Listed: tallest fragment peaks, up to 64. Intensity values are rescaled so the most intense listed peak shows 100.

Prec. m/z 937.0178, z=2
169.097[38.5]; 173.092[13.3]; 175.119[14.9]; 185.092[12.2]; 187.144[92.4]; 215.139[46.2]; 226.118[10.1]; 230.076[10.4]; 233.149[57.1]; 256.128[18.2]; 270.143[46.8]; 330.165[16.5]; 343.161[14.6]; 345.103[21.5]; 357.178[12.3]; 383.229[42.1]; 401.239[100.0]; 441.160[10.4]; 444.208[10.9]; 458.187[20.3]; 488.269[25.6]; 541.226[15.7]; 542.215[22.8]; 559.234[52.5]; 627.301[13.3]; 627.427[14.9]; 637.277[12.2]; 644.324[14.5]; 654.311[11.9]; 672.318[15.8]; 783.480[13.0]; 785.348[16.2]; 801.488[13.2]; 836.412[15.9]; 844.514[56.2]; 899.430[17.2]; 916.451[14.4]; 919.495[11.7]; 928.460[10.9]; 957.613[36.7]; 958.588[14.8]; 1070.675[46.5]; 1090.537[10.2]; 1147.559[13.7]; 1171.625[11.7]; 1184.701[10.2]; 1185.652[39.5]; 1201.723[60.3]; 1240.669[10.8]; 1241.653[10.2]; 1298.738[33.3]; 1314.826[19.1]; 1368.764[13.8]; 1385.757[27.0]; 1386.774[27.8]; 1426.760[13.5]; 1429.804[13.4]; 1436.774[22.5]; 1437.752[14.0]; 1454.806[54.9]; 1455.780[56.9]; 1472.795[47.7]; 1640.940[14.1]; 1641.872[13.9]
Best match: TLDNDIMLIKLASP[Oxidation]VTL (0.90)
Mods: oxidation on P14
Formula: C83H145N19O27S
Monoisotopic mass: 1872.0278 Da
Error: -3.6 ppm
Cleavages seen: 9 of 16
Peptide ends: one end was not made by the enzyme
Order not fixed by the main ion series: T1-L2, K10-V15, T16-L17
Peak labels: a2 at 187.144, y11 at 1201.723, y2 at 233.149, y8 at 844.514, b5 at 559.234, y10 at 1070.675, b2 at 215.139, int DND at 345.103, int LDND at 458.187, b3 at 330.165, b7-H2O at 785.348, b6 at 672.318, b5-H2O at 541.226, int LDN at 343.161, a6 at 644.324, b8 at 916.451, y15-NH3 at 1641.872, b6-H2O at 654.311, b4 at 444.208, y11-NH3 at 1184.701

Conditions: The sample was prepared from Cricetulus griseus. Recorded for this sample: strain: CHO-K1 (monoclonal antibody producing); material: cells; medium: SFM-II; treatment: temperature shift to 31 °C. The digestion used trypsin. For these measurements the instrument was Orbitrap Eclipse and fragmentation was done by HCD.